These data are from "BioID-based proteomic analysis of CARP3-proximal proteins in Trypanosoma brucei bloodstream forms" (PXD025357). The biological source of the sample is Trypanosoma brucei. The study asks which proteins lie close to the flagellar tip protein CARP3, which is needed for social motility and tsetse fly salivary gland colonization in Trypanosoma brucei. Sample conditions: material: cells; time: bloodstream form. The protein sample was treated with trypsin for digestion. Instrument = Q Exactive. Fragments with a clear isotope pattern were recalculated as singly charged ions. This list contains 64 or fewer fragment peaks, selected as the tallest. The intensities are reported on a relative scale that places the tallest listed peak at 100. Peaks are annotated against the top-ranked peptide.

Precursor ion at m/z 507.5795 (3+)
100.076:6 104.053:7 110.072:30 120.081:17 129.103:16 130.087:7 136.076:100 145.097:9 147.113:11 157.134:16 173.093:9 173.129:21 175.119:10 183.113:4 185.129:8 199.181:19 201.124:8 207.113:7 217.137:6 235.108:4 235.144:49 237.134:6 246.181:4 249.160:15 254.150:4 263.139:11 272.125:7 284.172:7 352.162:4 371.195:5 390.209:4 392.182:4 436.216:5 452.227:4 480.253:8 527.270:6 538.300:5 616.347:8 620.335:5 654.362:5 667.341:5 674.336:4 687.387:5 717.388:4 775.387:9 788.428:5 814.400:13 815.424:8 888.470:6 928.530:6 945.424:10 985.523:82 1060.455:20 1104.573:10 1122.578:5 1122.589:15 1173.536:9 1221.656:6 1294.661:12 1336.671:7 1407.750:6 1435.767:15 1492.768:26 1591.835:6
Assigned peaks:
147.113,y1 +K
284.172,y2 +H
654.362,y5 +EQL
814.400,y6 +C[Carbamidomethyl]
945.424,y7 +M
1060.455,y8 +D
1173.536,y9 +L
185.129,b2 +LA
129.103,y1-H2O
130.087,y1-NH3
157.134,a2
371.195,internal-EQL
392.182,internal-YLD
104.053,immonium M
110.072,immonium H
136.076,immonium Y
Best match: LAYLDMC[Carbamidomethyl]EQLHK (almost certain)
Chemical formula: C66H105N17O20S2
Calculated monoisotopic mass: 1519.7163 Da
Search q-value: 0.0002
From protein: Leucine-rich repeat protein (LRRP) (Tb11.46.0011, Q386W3)
Position in protein: 84-95
Protein's organism: Trypanosoma brucei
Precursor neutral mass: 1519.717 Da